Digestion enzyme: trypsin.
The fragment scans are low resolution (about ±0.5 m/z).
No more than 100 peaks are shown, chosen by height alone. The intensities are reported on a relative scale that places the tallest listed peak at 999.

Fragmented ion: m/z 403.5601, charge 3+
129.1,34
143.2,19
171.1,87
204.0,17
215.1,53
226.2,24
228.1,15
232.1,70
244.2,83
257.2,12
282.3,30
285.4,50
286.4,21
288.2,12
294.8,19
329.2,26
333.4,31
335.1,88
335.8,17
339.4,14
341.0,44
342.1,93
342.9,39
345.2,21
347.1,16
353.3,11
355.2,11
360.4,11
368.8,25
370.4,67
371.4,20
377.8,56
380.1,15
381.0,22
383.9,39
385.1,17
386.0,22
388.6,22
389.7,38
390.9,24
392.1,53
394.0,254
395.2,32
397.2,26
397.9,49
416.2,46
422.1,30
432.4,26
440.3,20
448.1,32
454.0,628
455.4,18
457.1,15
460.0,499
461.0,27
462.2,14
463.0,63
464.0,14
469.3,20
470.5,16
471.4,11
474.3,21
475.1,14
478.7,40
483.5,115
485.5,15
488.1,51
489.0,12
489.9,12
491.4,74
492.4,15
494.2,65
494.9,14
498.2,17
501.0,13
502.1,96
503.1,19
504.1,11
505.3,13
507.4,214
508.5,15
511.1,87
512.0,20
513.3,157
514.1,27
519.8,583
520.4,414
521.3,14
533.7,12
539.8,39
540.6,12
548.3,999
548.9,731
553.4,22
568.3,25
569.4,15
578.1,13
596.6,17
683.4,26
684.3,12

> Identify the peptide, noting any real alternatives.
LGGGLGAPGREPK
Confidence: confident, 99%
Could also be: none

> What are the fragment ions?
y12^2+: 548.3
y9-18^2+: 454.0
y11^2+: 519.8
b11^2+: 483.5
y6^2+: 342.1
b2: 171.1
y2: 244.2
y6: 683.4
y6 M+1: 684.3

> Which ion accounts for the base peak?
Identity of m/z 548.3: y12^2+ - the last 12 residues (GGGLGAPGREPK), charge 2+.

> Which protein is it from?
Uncharacterized protein (CHLRE_16g656250v5, A8J8G5), residues 239 to 251.

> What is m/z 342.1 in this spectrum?
The annotation at m/z 342.1 is y6^2+, which stands for the last 6 residues (PGREPK), charge 2+.

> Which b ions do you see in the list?
b2 and b11.